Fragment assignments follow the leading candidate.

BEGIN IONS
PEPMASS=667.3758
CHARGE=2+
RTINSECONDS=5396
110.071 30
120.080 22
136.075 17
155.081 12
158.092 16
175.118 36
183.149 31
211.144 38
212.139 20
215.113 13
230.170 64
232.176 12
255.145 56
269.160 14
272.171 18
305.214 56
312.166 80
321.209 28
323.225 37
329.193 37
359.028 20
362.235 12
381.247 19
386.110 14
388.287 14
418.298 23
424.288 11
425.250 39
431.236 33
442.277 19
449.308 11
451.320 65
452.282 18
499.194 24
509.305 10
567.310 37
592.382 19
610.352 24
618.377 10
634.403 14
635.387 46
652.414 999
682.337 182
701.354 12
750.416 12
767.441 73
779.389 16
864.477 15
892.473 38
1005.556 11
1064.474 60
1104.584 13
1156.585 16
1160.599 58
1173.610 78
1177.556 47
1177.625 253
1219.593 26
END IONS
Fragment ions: {"120.080": "F immonium", "155.081": "internal-GP", "158.092": "y1-NH3", "175.118": "y1", "183.149": "internal-PL-CO", "211.144": "internal-PL", "255.145": "y2-NH3", "272.171": "y2", "305.214": "whole tag", "312.166": "y3-NH3", "329.193": "y3", "381.247": "internal-PLLG", "424.288": "a1", "425.250": "y4-NH3", "442.277": "y4", "452.282": "b1", "567.310": "b2", "635.387": "y6-NH3", "652.414": "y6", "682.337": "b3", "750.416": "y7-NH3", "767.441": "y7", "779.389": "b4", "864.477": "a5", "892.473": "b5", "1005.556": "b6"}
Putative peptide: (tmtpro)-FDDPLLGPR
How sure: 99%
Other contenders: none
PTMs: a TMTpro tag on the N-terminus | Formula: C55[13C]7H97N13[15N]2O17 | Monoisotopic mass: 1332.7362 Da | Precursor error: +0.6 ppm | Source protein: Leucine--tRNA ligase, cytoplasmic (Lars1, Q8BMJ2) | Location: 1120-1128 | Taxon: Mus musculus

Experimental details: The sample originates from Mus musculus. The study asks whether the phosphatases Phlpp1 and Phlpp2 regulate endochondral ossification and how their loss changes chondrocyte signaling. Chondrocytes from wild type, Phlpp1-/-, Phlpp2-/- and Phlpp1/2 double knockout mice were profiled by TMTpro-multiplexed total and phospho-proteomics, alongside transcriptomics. Conditions of this sample: material: chondrocytes; extract: total protein (unenriched); fraction: 02. Proteolysis: trypsin. The measurements were made on Orbitrap Fusion Lumos.